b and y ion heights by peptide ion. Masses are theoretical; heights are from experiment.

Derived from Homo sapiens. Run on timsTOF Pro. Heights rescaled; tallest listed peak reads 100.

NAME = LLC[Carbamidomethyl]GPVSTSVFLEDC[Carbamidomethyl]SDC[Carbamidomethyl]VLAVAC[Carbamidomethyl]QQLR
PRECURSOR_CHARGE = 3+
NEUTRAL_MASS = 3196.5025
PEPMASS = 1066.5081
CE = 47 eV
288.203, int 79 <y2+>
387.206, int 29 <b3+>
416.262, int 65 <y3+>
444.228, int 27 <b4+>
473.250, int 29 <y8++>
529.792, int 66 <y9++>
544.320, int 100 <y4+>
640.349, int 83 <b6+>
704.351, int 96 <y5+>
727.381, int 56 <b7+>
760.371, int 65 <y13++>
775.388, int 86 <y6+>
828.428, int 80 <b8+>
874.456, int 70 <y7+>
915.460, int 45 <b9+>
945.493, int 71 <y8+>
1014.529, int 70 <b10+>
1058.578, int 76 <y9+>
1157.646, int 12 <y10+>
1161.597, int 62 <b11+>
1274.681, int 75 <b12+>
1403.724, int 57 <b13+>
$$$$

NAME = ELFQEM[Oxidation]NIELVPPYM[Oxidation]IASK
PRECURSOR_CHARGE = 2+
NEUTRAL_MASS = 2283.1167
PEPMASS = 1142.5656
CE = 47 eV
234.145, int 8 <y2+>
305.182, int 9 <y3+>
418.266, int 7 <y4+>
518.261, int 6 <b4+>
565.301, int 8 <y5+>
647.304, int 5 <b5+>
728.365, int 6 <y6+>
794.339, int 8 <b6+>
825.417, int 13 <y7+>
908.382, int 10 <b7+>
922.470, int 100 <y8+>
1021.466, int 13 <b8+>
1021.539, int 9 <y9+>
1134.623, int 1 <y10+>
1150.509, int 9 <b9+>
1263.593, int 10 <b10+>
1263.665, int 6 <y11+>
1362.661, int 9 <b11+>
1376.749, int 6 <y12+>
1490.792, int 3 <y13+>
1637.828, int 5 <y14+>
$$$$

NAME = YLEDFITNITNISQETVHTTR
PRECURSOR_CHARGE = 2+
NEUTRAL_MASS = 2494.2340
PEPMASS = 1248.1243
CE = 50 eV
406.197, int 82 <b3+>
514.273, int 74 <y4+>
613.342, int 40 <y5+>
668.293, int 100 <b5+>
714.389, int 63 <y6+>
781.377, int 47 <b6+>
843.432, int 46 <y7+>
882.424, int 40 <b7+>
971.490, int 75 <y8+>
996.467, int 81 <b8+>
1058.522, int 86 <y9+>
1171.607, int 19 <y10+>
1437.726, int 61 <b12+>
$$$$

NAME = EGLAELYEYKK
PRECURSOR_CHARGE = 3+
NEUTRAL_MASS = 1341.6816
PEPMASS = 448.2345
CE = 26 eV
275.208, int 75 <y2+>
371.193, int 29 <b4+>
422.234, int 46 <y6++>
438.271, int 67 <y3+>
486.755, int 76 <y7++>
522.274, int 16 <y8++>
567.314, int 33 <y4+>
730.377, int 100 <y5+>
843.461, int 54 <y6+>
972.504, int 33 <y7+>
$$$$

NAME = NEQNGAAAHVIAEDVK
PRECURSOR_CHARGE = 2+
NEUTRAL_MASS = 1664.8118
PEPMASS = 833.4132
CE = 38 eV
244.093, int 11 <b2+>
361.208, int 100 <y3+>
490.251, int 66 <y4+>
543.216, int 54 <b5+>
561.288, int 49 <y5+>
674.372, int 85 <y6+>
685.290, int 97 <b7+>
773.440, int 25 <y7+>
910.499, int 10 <y8+>
1052.573, int 29 <y10+>
1180.632, int 52 <y12+>
$$$$

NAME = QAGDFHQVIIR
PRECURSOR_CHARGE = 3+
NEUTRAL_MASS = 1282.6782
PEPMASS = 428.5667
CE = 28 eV
288.203, int 49 <y2+>
383.240, int 23 <y6++>
401.287, int 46 <y3+>
456.774, int 16 <y7++>
500.355, int 100 <y4+>
514.288, int 22 <y8++>
542.799, int 41 <y9++>
578.317, int 17 <y10++>
628.414, int 91 <y5+>
656.279, int 23 <b6+>
765.473, int 32 <y6+>
912.541, int 21 <y7+>
$$$$

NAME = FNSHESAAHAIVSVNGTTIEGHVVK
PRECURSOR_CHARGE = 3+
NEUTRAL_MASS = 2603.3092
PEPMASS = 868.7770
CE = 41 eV
246.181, int 14 <y2+>
345.250, int 9 <y3+>
349.151, int 14 <b3+>
441.756, int 12 <y8++>
482.309, int 5 <y4+>
486.210, int 22 <b4+>
491.212, int 67 <b9++>
520.790, int 24 <y10++>
526.731, int 100 <b10++>
539.330, int 13 <y5+>
577.812, int 11 <y11++>
583.273, int 67 <b11++>
615.252, int 2 <b5+>
627.346, int 5 <y12++>
632.807, int 80 <b12++>
668.373, int 2 <y6+>
670.862, int 20 <y13++>
676.323, int 36 <b13++>
702.284, int 12 <b6+>
720.396, int 14 <y14++>
725.857, int 11 <b14++>
773.321, int 5 <b7+>
776.938, int 14 <y15++>
781.457, int 12 <y7+>
782.879, int 17 <b15++>
811.390, int 9 <b16++>
844.358, int 23 <b8+>
861.913, int 14 <b17++>
880.986, int 4 <y17++>
882.504, int 19 <y8+>
912.437, int 6 <b18++>
952.023, int 14 <y19++>
968.979, int 10 <b19++>
981.417, int 15 <b9+>
983.552, int 6 <y9+>
995.539, int 8 <y20++>
1033.500, int 21 <b20++>
1040.573, int 15 <y10+>
1052.454, int 7 <b10+>
1060.061, int 7 <y21++>
1062.011, int 12 <b21++>
1130.541, int 8 <b22++>
1154.616, int 30 <y11+>
1165.538, int 6 <b11+>
1180.075, int 6 <b23++>
1253.685, int 4 <y12+>
1340.717, int 5 <y13+>
1439.785, int 5 <y14+>
$$$$

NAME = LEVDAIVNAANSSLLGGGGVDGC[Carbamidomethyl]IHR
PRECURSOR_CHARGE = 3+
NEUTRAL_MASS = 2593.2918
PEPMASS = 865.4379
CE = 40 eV
243.134, int 61 <b2+>
312.178, int 43 <y2+>
342.202, int 88 <b3+>
425.262, int 75 <y3+>
457.219, int 39 <y8++>
457.229, int 82 <b4+>
514.241, int 63 <y10++>
528.266, int 78 <b5+>
542.751, int 53 <y11++>
585.293, int 19 <y4+>
599.293, int 60 <y12++>
641.350, int 51 <b6+>
642.314, int 98 <y5+>
740.419, int 57 <b7+>
742.867, int 36 <y15++>
757.341, int 47 <y6+>
835.407, int 71 <y17++>
854.462, int 36 <b8+>
856.409, int 29 <y7+>
870.926, int 39 <y18++>
913.431, int 18 <y8+>
925.499, int 26 <b9+>
927.947, int 74 <y19++>
970.452, int 16 <y9+>
977.482, int 53 <y20++>
996.536, int 78 <b10+>
1027.474, int 19 <y10+>
1034.024, int 88 <y21++>
1069.542, int 38 <y22++>
1084.495, int 100 <y11+>
1127.056, int 19 <y23++>
1176.590, int 43 <y24++>
1197.579, int 8 <y12+>
1197.611, int 8 <b12+>
1241.111, int 36 <y25++>
1284.643, int 44 <b13+>
1310.663, int 9 <y13+>
1397.695, int 17 <y14+>
1669.807, int 32 <y17+>
$$$$

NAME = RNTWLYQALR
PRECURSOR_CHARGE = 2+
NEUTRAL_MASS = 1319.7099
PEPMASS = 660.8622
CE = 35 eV
271.151, int 90 <b2+>
487.299, int 67 <y4+>
558.278, int 100 <b4+>
650.362, int 44 <y5+>
671.362, int 88 <b5+>
763.446, int 43 <y6+>
834.426, int 38 <b6+>
949.525, int 79 <y7+>
962.484, int 30 <b7+>
1033.521, int 26 <b8+>
1050.573, int 14 <y8+>
1146.605, int 31 <b9+>
1164.616, int 74 <y9+>
$$$$

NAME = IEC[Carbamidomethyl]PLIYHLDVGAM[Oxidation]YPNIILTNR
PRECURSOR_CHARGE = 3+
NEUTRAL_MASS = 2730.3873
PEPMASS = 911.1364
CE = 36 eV
243.134, int 79 <b2+>
390.210, int 51 <y3+>
403.165, int 86 <b3+>
470.782, int 42 <y8++>
500.217, int 23 <b4+>
503.294, int 82 <y4+>
513.758, int 54 <b8++>
552.314, int 100 <y9++>
613.301, int 54 <b5+>
616.378, int 64 <y5+>
625.832, int 65 <y10++>
677.347, int 71 <b11++>
689.861, int 78 <y12++>
705.858, int 73 <b12++>
726.385, int 50 <b6+>
729.462, int 13 <y6+>
739.395, int 33 <y13++>
741.377, int 70 <b13++>
814.894, int 75 <b14++>
889.449, int 12 <b7+>
896.426, int 72 <b15++>
921.980, int 65 <y16++>
940.557, int 70 <y8+>
1001.974, int 35 <b17++>
1058.516, int 53 <b18++>
1103.621, int 12 <y9+>
1115.058, int 59 <b19++>
1165.122, int 62 <y20++>
1245.138, int 51 <y21++>
1250.656, int 28 <y10+>
1309.659, int 65 <y22++>
1321.693, int 32 <y11+>
$$$$

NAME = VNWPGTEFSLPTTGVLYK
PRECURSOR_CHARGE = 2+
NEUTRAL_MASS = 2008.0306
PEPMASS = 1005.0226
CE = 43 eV
214.119, int 21 <b2+>
310.176, int 57 <y2+>
400.198, int 100 <b3+>
423.260, int 30 <y3+>
497.251, int 35 <b4+>
522.329, int 39 <y4+>
554.272, int 14 <b5+>
579.350, int 32 <y5+>
655.320, int 84 <b6+>
680.398, int 14 <y6+>
781.445, int 26 <y7+>
784.362, int 46 <b7+>
878.498, int 59 <y8+>
931.431, int 23 <b8+>
991.582, int 45 <y9+>
1018.463, int 21 <b9+>
1078.614, int 34 <y10+>
1131.547, int 25 <b10+>
1225.683, int 5 <y11+>
1354.725, int 24 <y12+>
1455.773, int 25 <y13+>
1512.794, int 5 <y14+>
1699.869, int 13 <b16+>
$$$$

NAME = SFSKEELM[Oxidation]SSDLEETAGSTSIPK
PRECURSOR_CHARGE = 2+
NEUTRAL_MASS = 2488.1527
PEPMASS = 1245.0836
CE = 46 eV
244.166, int 55 <y2+>
322.140, int 100 <b3+>
579.277, int 46 <b5+>
632.361, int 63 <y6+>
689.383, int 66 <y7+>
708.320, int 40 <b6+>
760.420, int 57 <y8+>
821.404, int 60 <b7+>
861.468, int 46 <y9+>
990.510, int 25 <y10+>
1055.471, int 14 <b9+>
$$$$

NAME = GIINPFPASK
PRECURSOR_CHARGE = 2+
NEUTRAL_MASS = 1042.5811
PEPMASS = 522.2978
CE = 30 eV
234.145, int 41 <y2+>
402.235, int 100 <y4+>
549.303, int 20 <y5+>
646.356, int 46 <y6+>
760.399, int 48 <y7+>
810.451, int 9 <b8+>
873.483, int 19 <y8+>
$$$$

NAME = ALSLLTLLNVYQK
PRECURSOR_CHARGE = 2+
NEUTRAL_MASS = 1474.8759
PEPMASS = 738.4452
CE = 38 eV
272.160, int 81 <b3+>
275.171, int 14 <y2+>
385.245, int 43 <b4+>
438.235, int 63 <y3+>
498.329, int 36 <b5+>
537.303, int 31 <y4+>
599.376, int 32 <b6+>
651.346, int 25 <y5+>
712.460, int 23 <b7+>
764.430, int 100 <y6+>
877.514, int 68 <y7+>
978.562, int 60 <y8+>
1038.656, int 11 <b10+>
1091.646, int 41 <y9+>
1204.730, int 7 <y10+>
1291.762, int 31 <y11+>
$$$$